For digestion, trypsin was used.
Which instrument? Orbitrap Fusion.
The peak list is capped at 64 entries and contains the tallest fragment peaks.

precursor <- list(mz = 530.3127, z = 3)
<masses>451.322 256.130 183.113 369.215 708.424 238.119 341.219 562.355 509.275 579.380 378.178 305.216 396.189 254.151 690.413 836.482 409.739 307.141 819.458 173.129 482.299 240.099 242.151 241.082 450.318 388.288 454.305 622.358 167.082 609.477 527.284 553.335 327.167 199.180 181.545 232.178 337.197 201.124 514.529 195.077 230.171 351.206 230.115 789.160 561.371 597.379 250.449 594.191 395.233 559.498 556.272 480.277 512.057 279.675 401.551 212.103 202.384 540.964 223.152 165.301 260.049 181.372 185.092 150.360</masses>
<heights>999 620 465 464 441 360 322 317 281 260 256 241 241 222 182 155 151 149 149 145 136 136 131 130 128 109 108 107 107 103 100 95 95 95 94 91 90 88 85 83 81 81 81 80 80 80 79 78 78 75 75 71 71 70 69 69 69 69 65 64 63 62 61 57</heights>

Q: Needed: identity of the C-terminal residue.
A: K, that is, lysine.

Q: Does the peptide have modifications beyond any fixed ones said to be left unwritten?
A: Yes, report a TMTpro tag on K12.

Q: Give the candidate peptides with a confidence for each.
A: LSAPSALLQEQK(+304.21), 99%

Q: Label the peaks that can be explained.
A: 167.08 = internal-PS-H2O | 173.13 = a2 | 183.11 = b2-H2O | 185.09 = internal-PS | 201.12 = b2 | 238.12 = internal-SAP-H2O | 242.15 = internal-LQ | 254.15 = b3-H2O | 256.13 = internal-SAP | 305.22 = cleaved tag | 327.17 = internal-APSA | 341.22 = a4 | 351.21 = b4-H2O | 369.22 = b4 | 409.74 = y4-H2O²⁺ | 451.32 = y1 | 482.30 = internal-PSALL | 509.28 = b6-H2O | 527.28 = b6 | 561.37 = y2-H2O | 562.36 = y2-NH3 | 579.38 = y2 | 622.36 = b7-H2O | 690.41 = y3-H2O | 708.42 = y3 | 819.46 = y4-NH3 | 836.48 = y4